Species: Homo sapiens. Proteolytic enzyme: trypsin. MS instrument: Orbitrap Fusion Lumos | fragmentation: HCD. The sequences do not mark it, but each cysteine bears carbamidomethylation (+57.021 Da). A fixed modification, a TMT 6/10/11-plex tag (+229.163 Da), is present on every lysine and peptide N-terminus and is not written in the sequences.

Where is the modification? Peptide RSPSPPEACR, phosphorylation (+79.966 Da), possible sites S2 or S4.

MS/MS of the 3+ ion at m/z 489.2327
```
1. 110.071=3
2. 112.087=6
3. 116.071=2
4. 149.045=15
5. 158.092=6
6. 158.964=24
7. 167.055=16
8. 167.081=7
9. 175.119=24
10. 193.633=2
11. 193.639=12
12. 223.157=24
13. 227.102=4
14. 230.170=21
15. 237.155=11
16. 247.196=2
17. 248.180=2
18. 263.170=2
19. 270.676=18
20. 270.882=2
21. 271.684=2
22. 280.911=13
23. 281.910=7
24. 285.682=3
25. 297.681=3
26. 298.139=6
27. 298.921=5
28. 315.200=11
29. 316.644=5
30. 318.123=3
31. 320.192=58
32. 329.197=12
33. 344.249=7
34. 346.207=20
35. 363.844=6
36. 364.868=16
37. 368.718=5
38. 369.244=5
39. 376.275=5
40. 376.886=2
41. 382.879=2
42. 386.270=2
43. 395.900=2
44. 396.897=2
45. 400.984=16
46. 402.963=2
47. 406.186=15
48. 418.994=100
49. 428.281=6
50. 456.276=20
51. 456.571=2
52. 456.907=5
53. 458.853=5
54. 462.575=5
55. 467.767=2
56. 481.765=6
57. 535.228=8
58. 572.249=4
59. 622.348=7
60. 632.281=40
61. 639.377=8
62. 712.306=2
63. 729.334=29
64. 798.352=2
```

S4 bears the modification, and the peptide is RSPS[Phospho]PPEACR. It is S4, and not S2, that fits b2²⁺ at 237.155 and b3²⁺ at 285.682.

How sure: 99%
Matched peaks:
| m/z | ion |
|---|---|
| 112.09 | imm. R-NH3 |
| 158.09 | y1-NH3 |
| 175.12 | y1 |
| 193.64 | b1²⁺ |
| 230.17 | whole tag |
| 237.16 | b2²⁺ |
| 285.68 | b3²⁺ |
| 298.14 | int PEA |
| 316.64 | y5²⁺ |
| 318.12 | y2-NH3 |
| 320.19 | b4-H3PO4²⁺ |
| 368.72 | b5-H3PO4²⁺ |
| 386.27 | b1 |
| 406.19 | y3 |
| 456.28 | b2-NH3 |
| 456.57 | parent-H3PO4³⁺ |
| 481.77 | b7-H3PO4²⁺ |
| 535.23 | y4 |
| 632.28 | y5 |
| 639.38 | b4-H3PO4 |
| 712.31 | y6-NH3 |
| 729.33 | y6 |
| 798.35 | y7-H3PO4 |